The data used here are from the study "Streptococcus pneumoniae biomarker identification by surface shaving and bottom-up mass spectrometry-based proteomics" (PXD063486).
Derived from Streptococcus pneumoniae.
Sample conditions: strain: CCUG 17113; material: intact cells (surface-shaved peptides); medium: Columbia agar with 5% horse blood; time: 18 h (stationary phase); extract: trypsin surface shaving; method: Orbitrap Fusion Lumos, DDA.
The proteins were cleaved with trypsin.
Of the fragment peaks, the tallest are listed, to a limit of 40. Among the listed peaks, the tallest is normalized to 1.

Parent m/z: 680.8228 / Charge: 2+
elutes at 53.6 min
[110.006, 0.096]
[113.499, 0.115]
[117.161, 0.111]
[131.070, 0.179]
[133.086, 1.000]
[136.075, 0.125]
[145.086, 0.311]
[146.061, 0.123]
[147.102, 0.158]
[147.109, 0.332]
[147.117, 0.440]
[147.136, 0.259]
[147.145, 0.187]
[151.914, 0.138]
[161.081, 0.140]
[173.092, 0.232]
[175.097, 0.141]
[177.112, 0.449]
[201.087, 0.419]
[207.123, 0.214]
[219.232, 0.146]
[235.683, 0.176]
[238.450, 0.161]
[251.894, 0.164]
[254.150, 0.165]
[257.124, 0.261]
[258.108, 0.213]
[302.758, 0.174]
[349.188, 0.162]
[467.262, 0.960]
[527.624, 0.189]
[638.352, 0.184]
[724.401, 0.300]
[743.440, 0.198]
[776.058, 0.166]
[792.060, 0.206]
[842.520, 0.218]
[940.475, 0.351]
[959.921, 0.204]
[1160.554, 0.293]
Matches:
- AEGYSEGTVPLHT (prob. 0.99)
Chemical formula: C59H89N15O22; Calculated mass: 1359.6307 Da; Share of listed intensity explained: 31%; Backbone bonds with an ion: 6 of 12; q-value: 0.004; Measured neutral mass: 1359.631 Da; Cleavage: one end was not made by the enzyme; Order taken from the database: A1-E2, S5-E6, G7-V9, P10-L11, H12-T13
Peak identities: 136.075 (imm(Y)); 173.092 (a2); 201.087 (b2); 257.124 (y2); 258.108 (b3); 467.262 (y4); 724.401 (y7); 940.475 (y9); 1160.554 (y11)